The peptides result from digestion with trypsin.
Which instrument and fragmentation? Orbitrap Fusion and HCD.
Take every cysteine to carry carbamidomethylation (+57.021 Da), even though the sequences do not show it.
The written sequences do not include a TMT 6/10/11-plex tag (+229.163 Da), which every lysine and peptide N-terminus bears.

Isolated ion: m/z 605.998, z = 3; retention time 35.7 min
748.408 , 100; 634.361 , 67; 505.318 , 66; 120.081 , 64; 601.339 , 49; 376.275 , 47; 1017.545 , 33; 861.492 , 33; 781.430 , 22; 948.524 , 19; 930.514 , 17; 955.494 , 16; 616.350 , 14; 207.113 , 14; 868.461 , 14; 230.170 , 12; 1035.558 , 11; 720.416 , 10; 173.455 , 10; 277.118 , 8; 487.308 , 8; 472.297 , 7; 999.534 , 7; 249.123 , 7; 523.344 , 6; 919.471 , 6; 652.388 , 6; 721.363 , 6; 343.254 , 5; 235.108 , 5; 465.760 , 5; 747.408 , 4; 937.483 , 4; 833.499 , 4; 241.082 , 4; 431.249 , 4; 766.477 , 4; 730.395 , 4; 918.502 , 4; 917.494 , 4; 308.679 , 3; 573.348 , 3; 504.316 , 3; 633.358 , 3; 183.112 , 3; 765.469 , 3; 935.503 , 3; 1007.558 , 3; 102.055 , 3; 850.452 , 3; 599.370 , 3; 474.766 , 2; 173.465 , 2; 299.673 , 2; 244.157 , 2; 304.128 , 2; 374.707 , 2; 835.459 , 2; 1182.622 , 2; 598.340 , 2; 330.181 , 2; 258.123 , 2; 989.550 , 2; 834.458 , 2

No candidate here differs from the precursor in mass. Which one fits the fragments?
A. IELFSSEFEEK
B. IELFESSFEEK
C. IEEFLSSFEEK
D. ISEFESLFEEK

C, that is, IEEFLSSFEEK. Matched b and y ion counts: 8 for A, 12 for B, 14 for C and 7 for D.

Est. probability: 0.99
Peak annotations: y1 = 376.275, y2 = 505.318, y3 = 634.361, y4 = 781.430, y5 = 868.461, y6 = 955.494, b1 = 343.254, b2 = 472.297, b3 = 601.339, b4 = 748.408, b5 = 861.492, b6 = 948.524, b7 = 1035.558, b8 = 1182.622, y2-H2O = 487.308, y2-H2O^2 = 244.157, y3-H2O = 616.350, y3-H2O^2 = 308.679, y5-H2O = 850.452, y6-H2O = 937.483, b4-H2O = 730.395, b6-H2O = 930.514, b7-H2O = 1017.545, a3 = 573.348, a4 = 720.416, a5 = 833.499, a7 = 1007.558, SF-CO internal = 207.113, SF internal = 235.108, EF-CO internal = 249.123, EF internal = 277.118, immonium E = 102.055, immonium F = 120.081, intact tag = 230.170